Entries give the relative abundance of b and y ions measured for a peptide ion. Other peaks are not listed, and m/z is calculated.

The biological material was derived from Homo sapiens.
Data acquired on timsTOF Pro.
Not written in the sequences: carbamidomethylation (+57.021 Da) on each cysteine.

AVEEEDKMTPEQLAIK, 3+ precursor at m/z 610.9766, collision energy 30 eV
331.234 (54) [y3]
444.318 (74) [y4]
701.419 (29) [y6]
701.866 (56) [y12++]
766.387 (55) [y13++]
798.472 (62) [y7]
830.909 (100) [y14++]
880.443 (25) [y15++]
899.520 (28) [y8]
932.403 (39) [b8]
1030.560 (26) [y9]
1033.451 (27) [b9]

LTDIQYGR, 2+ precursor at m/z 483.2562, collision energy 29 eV
215.139 (77) [b2]
523.262 (100) [y4]
636.346 (79) [y5]
734.372 (82) [b6]
751.373 (22) [y6]
852.421 (74) [y7]

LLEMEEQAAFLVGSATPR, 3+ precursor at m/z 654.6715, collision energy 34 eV
356.218 (59) [b3]
531.289 (70) [y5]
588.310 (58) [y6]
687.378 (100) [y7]
745.344 (43) [b6]
800.462 (54) [y8]
944.439 (78) [b8]
1015.477 (79) [b9]

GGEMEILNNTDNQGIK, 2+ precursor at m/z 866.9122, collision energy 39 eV
317.218 (54) [y3]
504.176 (44) [b5]
559.320 (9) [y5]
617.260 (51) [b6]
674.347 (100) [y6]
730.344 (59) [b7]
775.394 (41) [y7]
889.437 (49) [y8]
1003.480 (62) [y9]
1116.564 (74) [y10]
1229.648 (62) [y11]
1416.606 (72) [b13]

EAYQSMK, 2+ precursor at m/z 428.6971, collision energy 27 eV
278.153 (60) [y2]
365.185 (72) [y3]
493.244 (100) [y4]
656.307 (42) [y5]
727.344 (64) [y6]

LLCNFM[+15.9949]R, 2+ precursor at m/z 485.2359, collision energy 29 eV
387.206 (83) [b3]
469.223 (19) [y3]
583.266 (30) [y4]
743.296 (100) [y5]
856.380 (56) [y6]

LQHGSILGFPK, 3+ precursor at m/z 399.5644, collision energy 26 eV
379.209 (100) [b3]
391.234 (95) [y3]
436.230 (59) [b4]
448.255 (81) [y4]
523.262 (77) [b5]
561.340 (82) [y5]
636.346 (54) [b6]
953.520 (57) [b9]

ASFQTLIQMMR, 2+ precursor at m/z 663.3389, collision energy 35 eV
434.203 (52) [b4]
437.200 (59) [y3]
565.258 (75) [y4]
678.343 (37) [y5]
761.419 (29) [b7]
791.427 (67) [y6]
892.474 (100) [y7]
1020.518 (43) [b9]
1020.533 (53) [y8]

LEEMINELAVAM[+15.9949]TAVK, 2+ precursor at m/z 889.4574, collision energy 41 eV
372.177 (39) [b3]
503.217 (63) [b4]
565.301 (37) [y5]
616.301 (77) [b5]
636.339 (53) [y6]
730.344 (11) [b6]
735.407 (37) [y7]
806.444 (70) [y8]
859.387 (31) [b7]
919.528 (100) [y9]
972.471 (100) [b8]
1043.508 (40) [b9]
1048.571 (47) [y10]
1142.576 (54) [b10]
1162.614 (5) [y11]
1275.698 (37) [y12]

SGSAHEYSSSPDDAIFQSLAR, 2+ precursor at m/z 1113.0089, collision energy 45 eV
440.189 (47) [b5]
569.231 (58) [b6]
721.399 (42) [y6]
732.295 (100) [b7]
993.391 (7) [b10]
1090.444 (84) [b11]
1232.627 (41) [y11]
1493.723 (18) [y14]
1504.619 (62) [b15]

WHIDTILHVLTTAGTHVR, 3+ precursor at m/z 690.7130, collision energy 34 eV
324.146 (40) [b2]
437.230 (31) [b3]
508.769 (32) [b8++]
512.294 (24) [y4]
552.257 (33) [b4]
558.303 (49) [b9++]
569.315 (34) [y5]
596.333 (60) [y11++]
614.846 (58) [b10++]
640.353 (32) [y6]
653.304 (40) [b5]
665.369 (21) [b11++]
741.400 (85) [y7]
759.941 (44) [y14++]
766.388 (26) [b6]
817.455 (50) [y15++]
842.448 (100) [y8]
873.997 (47) [y16++]
879.472 (72) [b7]
898.976 (28) [b16++]
942.526 (31) [y17++]
948.510 (24) [b17++]
955.532 (89) [y9]
1016.531 (29) [b8]
1054.600 (28) [y10]
1191.659 (18) [y11]
1304.743 (27) [y12]

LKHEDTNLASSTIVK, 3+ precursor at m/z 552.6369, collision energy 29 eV
419.706 (25) [b7++]
508.288 (10) [b4]
547.345 (37) [y5]
634.377 (39) [y6]
705.414 (100) [y7]
724.362 (6) [b6]
755.399 (28) [b14++]
818.498 (18) [y8]
838.405 (22) [b7]
932.541 (23) [y9]